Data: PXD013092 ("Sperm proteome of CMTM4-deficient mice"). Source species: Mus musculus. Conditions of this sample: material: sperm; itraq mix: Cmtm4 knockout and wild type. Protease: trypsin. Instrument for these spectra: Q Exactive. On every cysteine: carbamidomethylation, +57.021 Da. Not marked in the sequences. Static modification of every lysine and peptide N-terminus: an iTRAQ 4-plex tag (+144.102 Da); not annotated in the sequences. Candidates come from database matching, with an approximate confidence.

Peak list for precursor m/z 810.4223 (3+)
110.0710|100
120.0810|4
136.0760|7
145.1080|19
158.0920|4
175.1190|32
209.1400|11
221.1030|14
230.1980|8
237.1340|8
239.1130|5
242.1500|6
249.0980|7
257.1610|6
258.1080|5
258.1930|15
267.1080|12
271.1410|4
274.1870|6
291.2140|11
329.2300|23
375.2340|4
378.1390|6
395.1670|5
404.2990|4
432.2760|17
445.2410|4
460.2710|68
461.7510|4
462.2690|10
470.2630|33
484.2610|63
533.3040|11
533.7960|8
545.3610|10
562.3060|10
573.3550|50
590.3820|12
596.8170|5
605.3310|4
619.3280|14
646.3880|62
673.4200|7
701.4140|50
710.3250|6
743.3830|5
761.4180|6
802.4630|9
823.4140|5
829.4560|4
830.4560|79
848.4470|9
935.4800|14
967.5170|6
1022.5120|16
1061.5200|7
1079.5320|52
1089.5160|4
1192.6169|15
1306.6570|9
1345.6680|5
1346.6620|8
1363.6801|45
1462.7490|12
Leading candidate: LAMLQEHVGNLGSSSDLASTVR (99%)
Molecular formula: C99[13C]3H173N30[15N]O35S; Calculated monoisotopic mass: 2428.2502 Da; Mass error: -2.1 ppm; Matched intensity: 89%; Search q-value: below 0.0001; Protein: Cytoskeleton-associated protein 4 (Ckap4, Q8BMK4); Taxon: Mus musculus; Precursor neutral mass: 2428.245 Da; Order not shown by the fragments: none
Peaks accounted for: y1 = 175.1190, y2 = 274.1870, y3 = 375.2340, y4 = 462.2690, y5 = 533.3040, y6 = 646.3880, y7 = 761.4180, y8 = 848.4470, y9 = 935.4800, y10 = 1022.5120, y11 = 1079.5320, y12 = 1192.6169, y12(2+) = 596.8170, y13 = 1306.6570, y14 = 1363.6801, y15 = 1462.7490, b1 = 258.1930, b2 = 329.2300, b3 = 460.2710, b4 = 573.3550, b5 = 701.4140, b6 = 830.4560, b7 = 967.5170, b7(2+) = 484.2610, b8(2+) = 533.7960, b9(2+) = 562.3060, b10(2+) = 619.3280, y1-17 = 158.0920, y2-17 = 257.1610, y4-17 = 445.2410, y11-18 = 1061.5200, y14-18 = 1345.6680, y14-17 = 1346.6620, a1 = 230.1980, a3 = 432.2760, a4 = 545.3610, a5 = 673.4200, a6 = 802.4630, int. HV-28 = 209.1400, int. HV = 237.1340, int. EH-28 = 239.1130, int. LQ = 242.1500, int. EH-18 = 249.0980, int. QE = 258.1080, int. EH = 267.1080, int. VGN = 271.1410, int. QEH = 395.1670, immonium H = 110.0710, whole tag = 145.1080